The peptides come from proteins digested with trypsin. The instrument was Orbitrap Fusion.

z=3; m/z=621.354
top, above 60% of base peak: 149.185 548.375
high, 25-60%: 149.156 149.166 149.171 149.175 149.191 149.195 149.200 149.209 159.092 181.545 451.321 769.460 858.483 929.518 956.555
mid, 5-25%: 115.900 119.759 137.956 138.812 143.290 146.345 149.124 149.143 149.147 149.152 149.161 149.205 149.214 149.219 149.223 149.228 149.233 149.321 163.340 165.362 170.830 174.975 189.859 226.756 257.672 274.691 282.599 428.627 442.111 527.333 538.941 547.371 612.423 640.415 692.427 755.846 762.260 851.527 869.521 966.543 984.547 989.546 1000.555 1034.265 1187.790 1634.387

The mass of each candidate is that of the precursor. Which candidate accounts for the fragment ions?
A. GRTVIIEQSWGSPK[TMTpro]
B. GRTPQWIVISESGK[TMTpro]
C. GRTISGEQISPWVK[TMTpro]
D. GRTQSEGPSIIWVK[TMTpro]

Answer: A, GRTVIIEQSWGSPK[TMTpro]. A count of matched b and y ions gives 8 for A, 1 for B, 1 for C and 1 for D.

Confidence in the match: firm
Identified fragments:
451.32,y1 +K[TMTpro]
548.38,y2 +P
274.69,y2++
692.43,y4 +GS
527.33,b5
640.42,b6 +I
769.46,b7 +E
984.55,b9 +QS
966.54,b9-H2O
612.42,a6
956.56,a9
159.09,imm(W)